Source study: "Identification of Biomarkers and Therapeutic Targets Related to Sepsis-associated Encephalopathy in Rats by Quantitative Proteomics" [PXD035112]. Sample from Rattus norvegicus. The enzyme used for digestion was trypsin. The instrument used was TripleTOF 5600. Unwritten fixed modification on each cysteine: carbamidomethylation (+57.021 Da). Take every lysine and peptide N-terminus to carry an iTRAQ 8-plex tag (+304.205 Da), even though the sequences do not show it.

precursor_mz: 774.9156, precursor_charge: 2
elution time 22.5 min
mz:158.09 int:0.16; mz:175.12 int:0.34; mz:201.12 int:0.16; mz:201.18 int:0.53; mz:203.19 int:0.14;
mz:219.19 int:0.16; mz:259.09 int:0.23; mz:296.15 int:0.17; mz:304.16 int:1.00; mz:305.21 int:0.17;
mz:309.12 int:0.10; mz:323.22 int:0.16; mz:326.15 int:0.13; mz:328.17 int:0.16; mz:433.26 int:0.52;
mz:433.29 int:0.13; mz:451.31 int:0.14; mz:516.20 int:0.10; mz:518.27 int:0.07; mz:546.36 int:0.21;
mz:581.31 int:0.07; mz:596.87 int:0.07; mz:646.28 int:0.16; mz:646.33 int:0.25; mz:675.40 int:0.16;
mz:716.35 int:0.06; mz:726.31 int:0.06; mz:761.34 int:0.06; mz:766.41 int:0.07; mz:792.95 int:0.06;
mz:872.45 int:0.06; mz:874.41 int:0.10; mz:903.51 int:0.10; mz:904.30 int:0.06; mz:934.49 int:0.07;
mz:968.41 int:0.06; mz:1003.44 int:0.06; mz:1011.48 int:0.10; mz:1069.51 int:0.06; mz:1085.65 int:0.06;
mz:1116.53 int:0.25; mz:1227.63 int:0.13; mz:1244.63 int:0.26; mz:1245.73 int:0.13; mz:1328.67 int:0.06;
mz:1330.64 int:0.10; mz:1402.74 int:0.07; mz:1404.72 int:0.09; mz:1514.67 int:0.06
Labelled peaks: y1-NH3 = 158.09; y1 = 175.12; y2 = 304.16; y4-NH3 = 516.20; b2 = 546.36; y5 = 646.33; b3 = 675.40; y6 = 761.34; precursor-NH3++ = 766.41; y7 = 874.41; b5 = 903.51; y9 = 1116.53
Peptide call: QLELDLNDER
Certainty: high
Not ruled out: none close
Modified residues: only the fixed ones
Elemental formula: C58[13C]7H109N18[15N]O24
Monoisotopic mass: 1547.8098 Da
Matched intensity: 36%
Backbone bonds with an ion: 7 of 9
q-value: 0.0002
Source protein: Unconventional myosin-Va (Myo5a, Q9QYF3)
Protein positions: 1066-1075